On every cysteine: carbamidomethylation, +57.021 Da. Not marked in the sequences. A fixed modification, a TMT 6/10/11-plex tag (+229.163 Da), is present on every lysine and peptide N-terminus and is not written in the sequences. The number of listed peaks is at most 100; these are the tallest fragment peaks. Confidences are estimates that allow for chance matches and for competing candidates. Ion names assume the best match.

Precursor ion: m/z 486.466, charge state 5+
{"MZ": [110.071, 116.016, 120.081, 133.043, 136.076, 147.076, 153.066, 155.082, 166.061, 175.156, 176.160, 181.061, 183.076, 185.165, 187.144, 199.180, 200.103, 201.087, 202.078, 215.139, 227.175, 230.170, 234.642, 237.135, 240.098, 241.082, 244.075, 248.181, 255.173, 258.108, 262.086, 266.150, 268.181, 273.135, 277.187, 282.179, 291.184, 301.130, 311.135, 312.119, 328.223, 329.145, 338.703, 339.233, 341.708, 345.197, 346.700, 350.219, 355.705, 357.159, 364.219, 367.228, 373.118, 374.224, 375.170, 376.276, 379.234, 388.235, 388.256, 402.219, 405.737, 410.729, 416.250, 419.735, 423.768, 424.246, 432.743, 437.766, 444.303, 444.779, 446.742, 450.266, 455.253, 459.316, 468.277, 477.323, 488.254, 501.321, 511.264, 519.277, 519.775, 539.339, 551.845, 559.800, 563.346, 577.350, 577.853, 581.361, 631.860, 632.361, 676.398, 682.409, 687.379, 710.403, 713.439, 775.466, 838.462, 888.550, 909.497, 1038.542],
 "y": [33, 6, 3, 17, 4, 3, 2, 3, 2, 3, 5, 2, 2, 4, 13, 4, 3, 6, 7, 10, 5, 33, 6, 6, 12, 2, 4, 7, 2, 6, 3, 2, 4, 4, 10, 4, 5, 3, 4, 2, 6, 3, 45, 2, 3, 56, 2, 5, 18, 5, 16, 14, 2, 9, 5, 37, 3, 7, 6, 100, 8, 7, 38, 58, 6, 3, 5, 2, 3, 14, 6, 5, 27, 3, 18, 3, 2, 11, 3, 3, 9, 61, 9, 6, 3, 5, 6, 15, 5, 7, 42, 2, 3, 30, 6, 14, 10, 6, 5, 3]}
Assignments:
376.276	y1 +K
539.339	y2 +Y
676.398	y3 +H
338.703	y3++
775.466	y4 +V
388.235	y4++
888.550	y5 +L
444.779	y5++
501.321	y6++ +I
551.845	y7++ +T
631.860	y8++ +C
367.228	b1 +H
468.277	b2 +T
234.642	b2++
581.361	b3 +L
291.184	b3++
710.403	b4 +E
355.705	b4++
838.462	b5 +Q
419.735	b5++
909.497	b6 +A
455.253	b6++
1038.542	b7 +E
519.775	b7++
687.379	y9-NH3++
450.266	b2-H2O
563.346	b3-H2O
282.179	b3-H2O++
346.700	b4-H2O++
410.729	b5-H2O++
446.742	b6-NH3++
511.264	b7-NH3++
339.233	a1
682.409	a4
183.076	int. AE-H2O
187.144	int. TL-CO
199.180	int. IL-CO
200.103	int. QA
201.087	int. AE
215.139	int. TL
227.175	int. IL
237.135	int. VH
240.098	int. EQ-H2O
244.075	int. CT-H2O
258.108	int. EQ
262.086	int. CT
273.135	int. HY-CO
301.130	int. HY
311.135	int. EQA-H2O
328.223	int. TIL
329.145	int. EQA
350.219	int. LVH
357.159	int. CTI-H2O
375.170	int. CTI
488.254	int. CTIL
110.071	Imm-H
133.043	Imm-C(cam)
136.076	Imm-Y
230.170	tag ion
632.361	y8++ isotope
Match: HTLEQAEQCTILVHYK [near certain]
PTMs: only the fixed ones; Monoisotopic mass: 2427.2986 Da; Matched intensity: 66%; Bond coverage: 15 of 15; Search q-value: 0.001

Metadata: The origin of the sample is Chryseobacterium sp. P567. enzyme=trypsin. Acquisition: HCD on Orbitrap Exploris 480.